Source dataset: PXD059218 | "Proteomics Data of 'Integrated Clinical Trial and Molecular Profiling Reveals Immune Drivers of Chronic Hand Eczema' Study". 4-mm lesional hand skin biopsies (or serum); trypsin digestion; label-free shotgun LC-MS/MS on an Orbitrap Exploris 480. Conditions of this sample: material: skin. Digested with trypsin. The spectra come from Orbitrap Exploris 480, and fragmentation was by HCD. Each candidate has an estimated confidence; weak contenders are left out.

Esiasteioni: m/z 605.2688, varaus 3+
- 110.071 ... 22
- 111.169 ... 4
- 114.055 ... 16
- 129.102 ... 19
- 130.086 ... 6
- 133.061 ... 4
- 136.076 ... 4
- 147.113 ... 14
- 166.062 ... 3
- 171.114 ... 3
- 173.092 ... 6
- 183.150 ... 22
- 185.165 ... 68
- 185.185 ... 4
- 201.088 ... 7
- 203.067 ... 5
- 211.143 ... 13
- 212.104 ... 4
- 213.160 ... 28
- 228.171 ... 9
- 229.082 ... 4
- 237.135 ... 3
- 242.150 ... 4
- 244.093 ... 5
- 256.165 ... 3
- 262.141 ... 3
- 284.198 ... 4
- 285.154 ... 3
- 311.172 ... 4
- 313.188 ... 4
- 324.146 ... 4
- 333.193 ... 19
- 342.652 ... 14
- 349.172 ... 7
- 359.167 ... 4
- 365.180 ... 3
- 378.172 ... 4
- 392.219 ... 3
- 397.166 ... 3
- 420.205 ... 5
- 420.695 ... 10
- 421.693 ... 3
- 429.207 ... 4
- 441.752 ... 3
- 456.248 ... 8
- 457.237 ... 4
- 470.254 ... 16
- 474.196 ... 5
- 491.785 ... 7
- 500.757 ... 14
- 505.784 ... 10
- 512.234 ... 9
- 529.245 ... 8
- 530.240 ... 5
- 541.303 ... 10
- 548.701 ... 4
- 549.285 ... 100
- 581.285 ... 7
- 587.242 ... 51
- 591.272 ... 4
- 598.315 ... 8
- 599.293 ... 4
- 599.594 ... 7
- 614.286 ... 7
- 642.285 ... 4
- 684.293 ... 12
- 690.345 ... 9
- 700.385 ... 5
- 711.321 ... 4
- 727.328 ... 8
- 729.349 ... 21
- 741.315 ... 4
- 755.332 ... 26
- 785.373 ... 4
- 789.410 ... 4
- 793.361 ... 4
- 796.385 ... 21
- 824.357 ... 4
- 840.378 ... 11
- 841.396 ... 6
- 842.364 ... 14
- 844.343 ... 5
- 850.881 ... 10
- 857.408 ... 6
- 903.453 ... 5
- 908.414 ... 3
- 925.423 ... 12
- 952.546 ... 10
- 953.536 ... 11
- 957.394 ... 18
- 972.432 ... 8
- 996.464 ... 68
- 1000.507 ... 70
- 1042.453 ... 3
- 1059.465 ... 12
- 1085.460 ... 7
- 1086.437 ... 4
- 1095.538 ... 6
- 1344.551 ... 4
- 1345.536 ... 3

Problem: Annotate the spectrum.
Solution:
ion	m/z
y1	147.11
y2	333.19
y3	470.25
y4	598.32
y5	729.35
y5(2+)	365.18
y6	857.41
y6(2+)	429.21
y7	972.43
y8	1059.47
y8(2+)	530.24
y10(2+)	614.29
y13(2+)	793.36
y13(3+)	529.25
y14(2+)	850.88
b1	114.06
b2	229.08
b5	587.24
b6	684.29
b6(2+)	342.65
b7	755.33
b7(2+)	378.17
b8	842.36
b8(2+)	421.69
b9	957.39
b10	1085.46
b12	1344.55
b13(2+)	741.32
y1-H2O	129.10
y1-NH3	130.09
y4-NH3	581.29
y6-NH3	840.38
y6-NH3(2+)	420.70
y8-NH3	1042.45
b8-H2O	824.36
a2	201.09
parent-NH3(3+)	599.59
int DSR	359.17
int MQH	397.17
int DSRD	474.20
imm H	110.07

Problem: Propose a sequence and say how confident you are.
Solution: (+42.01)-ADSRDPASDQMQHWK, 0.99
Probably co-isolated: LVAEGNLYSDK (2+), giving b2 213.16, y2 262.14, b3 284.20, y3 349.17, y4 512.23, y7 796.39, y8 925.42, y9 996.46, y10 1095.54